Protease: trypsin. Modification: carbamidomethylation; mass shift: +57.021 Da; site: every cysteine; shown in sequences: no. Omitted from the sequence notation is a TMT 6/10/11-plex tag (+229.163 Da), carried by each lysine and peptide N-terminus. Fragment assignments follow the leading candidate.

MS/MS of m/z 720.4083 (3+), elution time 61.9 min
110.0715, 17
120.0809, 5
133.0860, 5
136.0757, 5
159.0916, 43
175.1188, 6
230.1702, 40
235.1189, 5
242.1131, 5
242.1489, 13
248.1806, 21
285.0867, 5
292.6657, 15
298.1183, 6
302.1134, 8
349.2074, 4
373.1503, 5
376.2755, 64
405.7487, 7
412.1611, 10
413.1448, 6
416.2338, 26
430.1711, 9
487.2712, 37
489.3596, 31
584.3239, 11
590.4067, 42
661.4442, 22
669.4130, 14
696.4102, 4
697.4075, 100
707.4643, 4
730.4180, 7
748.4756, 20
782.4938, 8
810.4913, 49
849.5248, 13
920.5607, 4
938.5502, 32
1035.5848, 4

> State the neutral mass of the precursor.
Result 2158.203 Da; calc: (m/z − 1.00728) × 3.

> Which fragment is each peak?
y(1)+ +K (376.2755) | y(2)+ +L (489.3596) | y(3)+ +T (590.4067) | y(4)+ +A (661.4442) | y(5)+ +S (748.4756) | y(6)+ +T (849.5248) | y(7)+ +A (920.5607) | y(8)+ +D (1035.5848) | b(2)+ +AD (416.2338) | b(3)+ +A (487.2712) | b(4)+ +P (584.3239) | b(5)+ +L (697.4075) | b(6)+ +I (810.4913) | b(7)+ +Q (938.5502) | a(5)+ (669.4130) | a(6)+ (782.4938) | internal IQ (242.1489) | internal WD (302.1134) | internal WDA (373.1503) | internal QWD (430.1711) | imm W (159.0916) | intact tag (230.1702)

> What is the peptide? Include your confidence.
* ADAPLIQWDATSATLK [99%]

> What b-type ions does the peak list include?
b2, b3, b4, b5, b6 and b7.

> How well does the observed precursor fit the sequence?
Expected m/z 720.4086; deviation -0.4 ppm.

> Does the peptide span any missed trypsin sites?
There are none.

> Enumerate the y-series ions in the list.
y1, y2, y3, y4, y5, y6, y7 and y8.